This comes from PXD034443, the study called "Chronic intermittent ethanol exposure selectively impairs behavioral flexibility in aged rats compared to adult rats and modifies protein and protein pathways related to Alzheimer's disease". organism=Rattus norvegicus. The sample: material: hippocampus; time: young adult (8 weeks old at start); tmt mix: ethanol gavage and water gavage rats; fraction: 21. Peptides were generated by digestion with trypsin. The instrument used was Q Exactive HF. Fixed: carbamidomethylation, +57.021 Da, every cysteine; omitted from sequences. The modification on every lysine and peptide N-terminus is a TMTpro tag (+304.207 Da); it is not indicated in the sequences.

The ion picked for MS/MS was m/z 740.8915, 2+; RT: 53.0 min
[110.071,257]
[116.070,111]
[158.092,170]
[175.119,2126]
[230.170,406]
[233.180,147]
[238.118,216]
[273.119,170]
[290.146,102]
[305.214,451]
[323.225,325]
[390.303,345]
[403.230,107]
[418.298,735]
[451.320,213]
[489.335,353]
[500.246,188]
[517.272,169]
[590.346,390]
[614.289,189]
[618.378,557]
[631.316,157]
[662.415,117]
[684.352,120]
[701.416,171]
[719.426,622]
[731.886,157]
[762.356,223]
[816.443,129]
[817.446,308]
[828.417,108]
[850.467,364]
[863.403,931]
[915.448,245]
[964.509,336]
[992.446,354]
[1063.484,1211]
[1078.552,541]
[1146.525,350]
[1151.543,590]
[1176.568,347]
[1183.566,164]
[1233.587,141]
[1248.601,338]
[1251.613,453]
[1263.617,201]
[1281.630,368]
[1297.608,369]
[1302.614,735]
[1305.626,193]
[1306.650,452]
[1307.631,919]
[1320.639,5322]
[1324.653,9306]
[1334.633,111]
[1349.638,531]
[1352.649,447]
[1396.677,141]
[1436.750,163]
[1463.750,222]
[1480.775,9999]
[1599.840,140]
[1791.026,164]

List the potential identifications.
LAETMNNIDR
Match confidence: confident

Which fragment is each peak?
158.09: y1-NH3
175.12: y1
273.12: y2-NH3
290.15: y2
305.21: cleaved tag
390.30: a1
403.23: y3
418.30: b1
489.34: b2
500.25: y4-NH3
517.27: y4
614.29: y5-NH3
618.38: b3
631.32: y5
701.42: b4-H2O
719.43: b4
731.89: p-H2O^2+
762.36: y6
850.47: b5
863.40: y7
964.51: b6
992.45: y8
1063.48: y9
1078.55: b7
1480.78: p

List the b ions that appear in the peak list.
b1, b2, b3, b4, b5, b6 and b7.

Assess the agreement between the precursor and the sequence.
The error is +0.6 ppm, given a calculated m/z of 740.8911.